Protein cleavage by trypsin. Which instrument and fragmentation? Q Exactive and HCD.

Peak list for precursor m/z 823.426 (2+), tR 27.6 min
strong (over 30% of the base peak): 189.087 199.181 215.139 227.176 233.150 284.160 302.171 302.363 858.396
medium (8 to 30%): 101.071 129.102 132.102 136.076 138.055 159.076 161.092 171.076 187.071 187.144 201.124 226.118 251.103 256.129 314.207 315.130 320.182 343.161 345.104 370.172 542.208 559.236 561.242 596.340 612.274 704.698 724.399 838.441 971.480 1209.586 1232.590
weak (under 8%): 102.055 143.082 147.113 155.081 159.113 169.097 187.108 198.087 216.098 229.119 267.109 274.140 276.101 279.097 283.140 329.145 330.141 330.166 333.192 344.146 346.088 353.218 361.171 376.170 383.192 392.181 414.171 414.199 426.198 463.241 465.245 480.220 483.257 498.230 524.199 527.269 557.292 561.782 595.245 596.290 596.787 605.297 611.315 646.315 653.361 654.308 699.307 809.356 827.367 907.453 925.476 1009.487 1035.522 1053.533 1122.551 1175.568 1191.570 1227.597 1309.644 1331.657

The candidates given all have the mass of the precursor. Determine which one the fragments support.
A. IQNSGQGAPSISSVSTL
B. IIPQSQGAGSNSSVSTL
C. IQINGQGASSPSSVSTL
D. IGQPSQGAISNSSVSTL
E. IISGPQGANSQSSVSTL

Option E. b and y ions with a match: 5 for A, 7 for B, 5 for C, 8 for D and 12 for E.

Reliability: 99%
Interpreted peaks: y2 at 233.150, a2 at 199.181, y3-H2O at 302.171, y2-H2O at 215.139, b2 at 227.176, b6 at 596.340, imm. Q at 101.071, y3 at 320.182, b13-H2O at 1209.586, b8 at 724.399, b9 at 838.441, y1 at 132.102, internal SSV-H2O at 256.129, b3 at 314.207, internal SGPQ at 370.172, b11-H2O at 1035.522, b4-H2O at 353.218, b7 at 653.361, b10 at 925.476, internal NSQ at 330.141, internal GPQ at 283.140, b11 at 1053.533, b13 at 1227.597, internal SSVS at 361.171, b14-NH3 at 1309.644, internal SSV at 274.140, b12-H2O at 1122.551